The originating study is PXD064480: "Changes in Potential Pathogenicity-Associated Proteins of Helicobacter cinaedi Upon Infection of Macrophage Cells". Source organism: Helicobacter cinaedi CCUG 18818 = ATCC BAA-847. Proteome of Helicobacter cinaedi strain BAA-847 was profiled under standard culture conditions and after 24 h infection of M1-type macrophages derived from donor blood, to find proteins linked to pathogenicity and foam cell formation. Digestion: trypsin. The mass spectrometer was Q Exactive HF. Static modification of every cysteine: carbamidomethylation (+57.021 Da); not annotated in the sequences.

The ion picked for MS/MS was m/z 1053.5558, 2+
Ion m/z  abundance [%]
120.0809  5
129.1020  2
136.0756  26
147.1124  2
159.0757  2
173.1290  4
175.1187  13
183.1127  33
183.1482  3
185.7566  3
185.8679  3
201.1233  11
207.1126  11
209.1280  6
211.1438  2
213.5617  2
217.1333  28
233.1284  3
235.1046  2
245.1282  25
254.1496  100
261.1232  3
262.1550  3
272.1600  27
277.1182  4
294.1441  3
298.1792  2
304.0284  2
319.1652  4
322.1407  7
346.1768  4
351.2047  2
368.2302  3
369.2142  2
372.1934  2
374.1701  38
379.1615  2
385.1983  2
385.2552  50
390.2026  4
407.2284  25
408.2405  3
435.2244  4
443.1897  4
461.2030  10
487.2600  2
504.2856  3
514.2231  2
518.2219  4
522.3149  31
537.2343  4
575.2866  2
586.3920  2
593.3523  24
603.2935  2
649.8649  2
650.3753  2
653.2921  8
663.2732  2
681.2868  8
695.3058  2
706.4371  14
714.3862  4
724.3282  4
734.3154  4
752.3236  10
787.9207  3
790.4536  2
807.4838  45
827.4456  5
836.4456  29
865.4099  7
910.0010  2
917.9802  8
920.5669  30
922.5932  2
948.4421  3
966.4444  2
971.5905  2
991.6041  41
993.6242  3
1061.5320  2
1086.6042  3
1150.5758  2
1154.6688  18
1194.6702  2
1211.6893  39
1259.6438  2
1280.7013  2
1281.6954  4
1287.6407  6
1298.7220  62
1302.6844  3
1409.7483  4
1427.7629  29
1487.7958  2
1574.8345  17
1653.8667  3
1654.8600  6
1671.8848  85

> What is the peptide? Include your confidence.
ISAYPFESGYAITLAHPLR
Reliability: 0.99
Other possibilities: none

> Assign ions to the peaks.
120.0809 -> immonium F, 136.0756 -> immonium Y, 159.0757 -> int. SA, 173.1290 -> a2, 175.1187 -> y1, 183.1127 -> b2-H2O, 183.1482 -> int. PL-CO, 201.1233 -> b2, 211.1438 -> int. PL, 217.1333 -> int. PF-CO, 233.1284 -> int. YP-CO, 245.1282 -> int. PF, 254.1496 -> b3-H2O, 261.1232 -> int. YP, 272.1600 -> b3, 277.1182 -> int. FE, 322.1407 -> int. SAY, 368.2302 -> y3-NH3, 374.1701 -> int. PFE, 379.1615 -> int. SGYA, 385.2552 -> y3, 407.2284 -> a4, 435.2244 -> b4, 461.2030 -> int. PFES, 518.2219 -> int. PFESG, 522.3149 -> y4, 537.2343 -> int. YPFE, 593.3523 -> y5, 649.8649 -> y12++, 681.2868 -> int. PFESGY, 706.4371 -> y6, 714.3862 -> y13++, 787.9207 -> y14++, 790.4536 -> y7-NH3, 807.4838 -> y7, 827.4456 -> y15-H2O++, 836.4456 -> y15++, 917.9802 -> y16++, 920.5669 -> y8, 991.6041 -> y9, 1154.6688 -> y10, 1194.6702 -> y11-NH3, 1211.6893 -> y11, 1280.7013 -> y12-H2O, 1281.6954 -> y12-NH3, 1298.7220 -> y12, 1409.7483 -> y13-H2O, 1427.7629 -> y13, 1574.8345 -> y14, 1653.8667 -> y15-H2O, 1654.8600 -> y15-NH3, 1671.8848 -> y15

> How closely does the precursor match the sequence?
The computed m/z is 1053.5546; the error is therefore +1.2 ppm.

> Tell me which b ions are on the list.
b2, b3 and b4.

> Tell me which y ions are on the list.
y1, y3, y4, y5, y6, y7, y8, y9, y10, y11, y12, y13, y14, y15 and y16.

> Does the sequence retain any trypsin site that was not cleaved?
Zero missed sites.